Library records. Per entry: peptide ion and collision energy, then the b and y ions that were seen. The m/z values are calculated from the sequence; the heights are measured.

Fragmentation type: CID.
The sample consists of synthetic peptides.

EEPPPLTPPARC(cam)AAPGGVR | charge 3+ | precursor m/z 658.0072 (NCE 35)
m=243.145 h=1 y5++
m=259.092 h=3 b2
m=274.187 h=1 y2
m=314.182 h=1 y7++
m=331.209 h=1 y3
m=356.145 h=2 b3
m=388.230 h=3 y4
m=394.198 h=1 y8++
m=453.198 h=1 b4
m=472.248 h=2 y9++
m=485.283 h=4 y5
m=550.251 h=1 b5
m=556.293 h=3 y11++
m=556.320 h=3 y6
m=593.317 h=1 b11++
m=604.819 h=100 y12++
m=627.357 h=2 y7
m=663.335 h=1 b6
m=673.332 h=1 b12++
m=711.885 h=1 y14++
m=744.369 h=1 b14++
m=760.412 h=17 y15++
m=764.383 h=3 b7
m=787.388 h=2 y8
m=792.896 h=1 b15++
m=808.938 h=21 y16++
m=821.406 h=1 b16++
m=849.917 h=4 b17++
m=857.464 h=29 y17++
m=899.451 h=2 b18++
m=958.488 h=1 b9
m=1014.526 h=1 y10

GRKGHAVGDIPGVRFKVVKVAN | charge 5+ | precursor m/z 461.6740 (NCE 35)
m=133.061 h=1 y1
m=133.754 h=1 b4+++
m=200.127 h=1 b4++
m=203.119 h=1 b6+++
m=204.098 h=1 y2
m=214.130 h=1 b2
m=216.134 h=1 y4++
m=236.142 h=1 b7+++
m=253.169 h=1 y7+++
m=255.149 h=1 b8+++
m=265.668 h=1 y5++
m=268.656 h=5 b5++
m=293.491 h=2 b9+++
m=302.192 h=1 y8+++
m=303.166 h=1 y3
m=304.175 h=6 b6++
m=315.203 h=7 y6++
m=331.186 h=1 b10+++
m=342.225 h=1 b3
m=353.709 h=7 b7++
m=354.226 h=5 y9+++
m=379.250 h=4 y7++
m=382.220 h=5 b8++
m=382.544 h=5 b12+++
m=387.249 h=3 y10+++
m=399.246 h=4 b4
m=406.256 h=3 y11+++
m=415.567 h=4 b13+++
m=431.261 h=12 y4
m=438.607 h=93 y12+++
m=439.733 h=100 b9++
m=452.784 h=33 y8++
m=476.301 h=36 y13+++
m=496.275 h=48 b10++
m=514.644 h=14 y14+++
m=516.623 h=5 b15+++
m=530.330 h=17 y5
m=530.835 h=17 y9++
m=533.651 h=12 y15+++
m=536.305 h=11 b5
m=544.802 h=7 b11++
m=559.322 h=27 b16+++
m=566.674 h=8 y16+++
m=580.369 h=4 y10++
m=590.353 h=6 y17+++
m=592.344 h=4 b17+++
m=607.342 h=2 b6
m=608.880 h=28 y11++
m=625.367 h=10 b18+++
m=629.398 h=3 y6
m=655.046 h=2 y19+++
m=657.406 h=32 y12++
m=668.066 h=1 b19+++
m=697.744 h=1 y20+++
m=701.088 h=1 b20+++
m=706.411 h=1 b7
m=713.948 h=1 y13++
m=724.767 h=1 b21+++
m=757.493 h=1 y7
m=763.432 h=1 b8
m=771.462 h=1 y14++
m=774.431 h=1 b15++
m=799.972 h=3 y15++
m=878.459 h=1 b9
m=904.561 h=1 y8
m=991.543 h=1 b10
m=1001.595 h=1 b19++

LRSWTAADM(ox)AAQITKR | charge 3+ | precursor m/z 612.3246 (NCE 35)
m=175.119 h=6 y1
m=179.116 h=1 b3++
m=259.176 h=4 y4++
m=270.192 h=33 b2
m=272.156 h=4 b4++
m=303.214 h=9 y2
m=323.206 h=6 y5++
m=357.224 h=4 b3
m=358.198 h=5 b6++
m=358.724 h=21 y6++
m=393.716 h=4 b7++
m=394.243 h=35 y7++
m=404.262 h=44 y3
m=451.230 h=17 b8++
m=467.761 h=56 y8++
m=517.346 h=63 y4
m=524.748 h=42 b9++
m=525.274 h=42 y9++
m=543.304 h=17 b4
m=560.266 h=23 b10++
m=560.793 h=23 y10++
m=596.311 h=14 y11++
m=644.352 h=20 b5
m=645.404 h=99 y5
m=646.835 h=54 y12++
m=659.814 h=8 b12++
m=715.389 h=36 b6
m=716.356 h=100 b13++
m=716.441 h=100 y6
m=739.875 h=3 y13++
m=766.880 h=10 b14++
m=786.426 h=43 b7
m=787.478 h=72 y7
m=830.927 h=8 b15++
m=861.441 h=15 y15++
m=901.453 h=68 b8
m=934.514 h=9 y8
m=1048.488 h=6 b9
m=1049.541 h=12 y9
m=1119.525 h=9 b10
m=1120.578 h=6 y10
m=1190.562 h=6 b11
m=1191.615 h=4 y11
m=1318.621 h=2 b12
m=1431.705 h=1 b13
m=1532.753 h=1 b14

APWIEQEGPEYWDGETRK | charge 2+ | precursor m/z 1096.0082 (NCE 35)
m=355.176 h=5 b3
m=404.262 h=15 y3
m=468.261 h=5 b4
m=533.304 h=1 y4
m=590.326 h=71 y5
m=592.273 h=1 y9++
m=597.303 h=12 b5
m=640.799 h=1 y10++
m=669.310 h=2 y11++
m=705.353 h=18 y6
m=725.362 h=14 b6
m=733.831 h=1 y12++
m=797.860 h=3 y13++
m=854.404 h=26 b7
m=862.382 h=7 y14++
m=891.432 h=23 y7
m=911.426 h=11 b8
m=918.924 h=27 y15++
m=1022.955 h=20 b17++
m=1054.495 h=30 y8
m=1060.490 h=22 y17++
m=1137.521 h=10 b10
m=1183.538 h=2 y9
m=1280.591 h=39 y10
m=1300.584 h=12 b11
m=1337.612 h=100 y11
m=1466.655 h=30 y12
m=1486.664 h=10 b12
m=1594.713 h=15 y13
m=1601.691 h=48 b13
m=1658.712 h=1 b14
m=1723.756 h=23 y14
m=1787.755 h=6 b15
m=1836.840 h=8 y15

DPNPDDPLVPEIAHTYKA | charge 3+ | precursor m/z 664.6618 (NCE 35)
m=191.110 h=1 y3++
m=213.087 h=3 b2
m=218.150 h=1 y2
m=310.164 h=4 y5++
m=327.130 h=3 b3
m=345.682 h=1 y6++
m=381.213 h=2 y3
m=402.224 h=2 y7++
m=424.183 h=2 b4
m=482.261 h=5 y4
m=515.272 h=75 y9++
m=539.210 h=8 b5
m=564.806 h=9 y10++
m=619.320 h=6 y5
m=654.237 h=10 b6
m=669.874 h=4 y12++
m=690.357 h=5 y6
m=727.388 h=7 y13++
m=751.289 h=8 b7
m=755.862 h=3 b14++
m=784.901 h=7 y14++
m=803.441 h=6 y7
m=806.386 h=2 b15++
m=833.428 h=100 y15++
m=864.373 h=20 b8
m=887.918 h=23 b16++
m=890.449 h=15 y16++
m=932.484 h=2 y8
m=951.965 h=5 b17++
m=963.442 h=24 b9
m=1029.536 h=37 y9
m=1060.495 h=1 b10
m=1128.605 h=2 y10
m=1189.537 h=1 b11
m=1241.689 h=1 y11
m=1338.742 h=1 y12
m=1373.658 h=1 b13
m=1453.769 h=1 y13

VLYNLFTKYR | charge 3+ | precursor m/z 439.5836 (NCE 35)
m=175.119 h=1 y1
m=213.160 h=7 b2
m=233.642 h=1 y3++
m=284.166 h=1 y4++
m=338.182 h=1 y2
m=357.700 h=1 y5++
m=376.223 h=1 b3
m=414.242 h=1 y6++
m=471.264 h=2 y7++
m=490.284 h=1 b8++
m=552.795 h=100 y8++
m=567.325 h=1 y4
m=571.816 h=1 b9++
m=603.350 h=1 b5
m=714.393 h=1 y5
m=750.419 h=1 b6
m=827.477 h=1 y6
m=941.520 h=1 y7

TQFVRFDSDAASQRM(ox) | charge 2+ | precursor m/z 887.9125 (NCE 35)
m=322.154 h=1 y2
m=377.182 h=2 b3
m=441.193 h=1 y8++
m=450.213 h=1 y3
m=476.250 h=1 b4
m=491.243 h=2 b8++
m=537.245 h=2 y4
m=572.240 h=1 y10++
m=584.275 h=1 b10++
m=608.282 h=3 y5
m=619.794 h=2 b11++
m=632.352 h=6 b5
m=650.291 h=2 y11++
m=663.310 h=1 b12++
m=679.319 h=55 y6
m=727.339 h=1 b13++
m=773.359 h=4 y13++
m=779.420 h=4 b6
m=794.346 h=2 y7
m=805.390 h=28 b14++
m=837.389 h=3 y14++
m=881.378 h=7 y8
m=894.447 h=42 b7
m=981.479 h=1 b8
m=996.405 h=2 y9
m=1096.506 h=100 b9
m=1143.474 h=4 y10
m=1167.543 h=4 b10
m=1238.580 h=6 b11
m=1299.575 h=1 y11
m=1325.612 h=2 b12
m=1398.643 h=1 y12
m=1453.671 h=3 b13
m=1609.772 h=1 b14